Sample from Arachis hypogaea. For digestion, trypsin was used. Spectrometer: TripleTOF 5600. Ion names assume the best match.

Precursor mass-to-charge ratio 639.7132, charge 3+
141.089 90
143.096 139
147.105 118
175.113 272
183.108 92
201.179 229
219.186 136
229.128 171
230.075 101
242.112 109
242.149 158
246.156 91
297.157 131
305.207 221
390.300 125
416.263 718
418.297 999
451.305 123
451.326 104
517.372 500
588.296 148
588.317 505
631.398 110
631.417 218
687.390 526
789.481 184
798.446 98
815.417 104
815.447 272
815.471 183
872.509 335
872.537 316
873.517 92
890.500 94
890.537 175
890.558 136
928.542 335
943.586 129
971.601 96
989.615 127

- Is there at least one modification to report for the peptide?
  Yes. To be listed: an iTRAQ 8-plex tag on the N-terminus.

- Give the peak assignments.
  246.156 (y2 +AR), 416.263 (y4 +GI), 588.317 (y6 +GD), 687.390 (y7 +V), 815.447 (y8 +Q), 928.542 (y9 +L), 418.297 (b1 +[+304.2054]-I), 517.372 (b2 +V), 631.417 (b3 +N), 789.481 (b5 +TG), 890.537 (b6 +T), 989.615 (b7 +V), 229.128 (y2-NH3), 872.509 (b6-H2O), 873.517 (b6-NH3), 971.601 (b7-H2O), 390.300 (a1)

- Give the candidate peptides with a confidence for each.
  - [+304.2054]-IVNTGTVLQVGDGIAR (confidence 99%)

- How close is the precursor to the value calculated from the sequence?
  The m/z calculates to 639.7072, so the error is +9.4 ppm.

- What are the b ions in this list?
  b1, b2, b3, b5, b6 and b7.

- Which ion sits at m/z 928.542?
  Ion: y9. m/z: 928.542. Corresponds to the last 9 residues (LQVGDGIAR), charge 1+.